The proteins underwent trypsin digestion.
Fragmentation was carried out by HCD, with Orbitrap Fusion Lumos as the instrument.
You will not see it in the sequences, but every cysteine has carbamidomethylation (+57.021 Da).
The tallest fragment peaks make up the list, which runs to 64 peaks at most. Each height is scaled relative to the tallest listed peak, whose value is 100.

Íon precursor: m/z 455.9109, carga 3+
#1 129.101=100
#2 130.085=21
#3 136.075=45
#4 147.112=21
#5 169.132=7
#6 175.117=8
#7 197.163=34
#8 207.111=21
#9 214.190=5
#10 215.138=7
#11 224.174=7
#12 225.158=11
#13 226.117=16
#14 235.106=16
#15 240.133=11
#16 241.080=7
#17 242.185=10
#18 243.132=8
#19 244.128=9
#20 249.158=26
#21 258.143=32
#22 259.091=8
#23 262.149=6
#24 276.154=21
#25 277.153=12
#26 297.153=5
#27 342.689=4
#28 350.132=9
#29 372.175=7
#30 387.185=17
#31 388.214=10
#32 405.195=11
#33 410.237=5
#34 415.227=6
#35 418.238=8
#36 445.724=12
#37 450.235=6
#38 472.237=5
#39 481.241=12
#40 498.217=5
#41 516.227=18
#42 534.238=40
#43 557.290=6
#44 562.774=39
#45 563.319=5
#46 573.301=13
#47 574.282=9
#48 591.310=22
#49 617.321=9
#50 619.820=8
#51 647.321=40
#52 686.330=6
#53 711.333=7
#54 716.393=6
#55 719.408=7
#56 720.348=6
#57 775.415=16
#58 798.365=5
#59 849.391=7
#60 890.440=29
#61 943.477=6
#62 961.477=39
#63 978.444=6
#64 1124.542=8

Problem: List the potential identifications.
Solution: KIYADKLEQ(+0.98)EK (0.99)

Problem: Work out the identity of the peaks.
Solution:
147.112  y1+
276.154  y2+
405.195  y3+
534.238  y4+
647.321  y5+
775.415  y6+
388.214  y6++
890.440  y7+
445.724  y7++
961.477  y8+
481.241  y8++
1124.542  y9+
562.774  y9++
242.185  b2+
591.310  b5+
719.408  b6+
129.101  y1-H2O+
130.085  y1-NH3+
258.143  y2-H2O+
387.185  y3-H2O+
516.227  y4-H2O+
472.237  y8-H2O++
224.174  b2-H2O+
225.158  b2-NH3+
573.301  b5-H2O+
574.282  b5-NH3+
214.190  a2+
563.319  a5+
450.235  parent-NH3+++
207.111  int YA-CO
215.138  int LE-CO
235.106  int YA
241.080  int EQ(+0.98)-H2O
243.132  int LE
244.128  int DK
249.158  int IY-CO
259.091  int EQ(+0.98)
277.153  int IY
350.132  int YAD
372.175  int LEQ(+0.98)
136.075  imm Y

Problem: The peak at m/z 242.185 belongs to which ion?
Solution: Assignment for m/z 242.185: b2+, i.e. the first 2 residues (KI), charge 1+.

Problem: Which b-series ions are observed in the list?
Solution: b2, b5 and b6.

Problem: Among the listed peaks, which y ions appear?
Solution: y1, y2, y3, y4, y5, y6, y7, y8 and y9.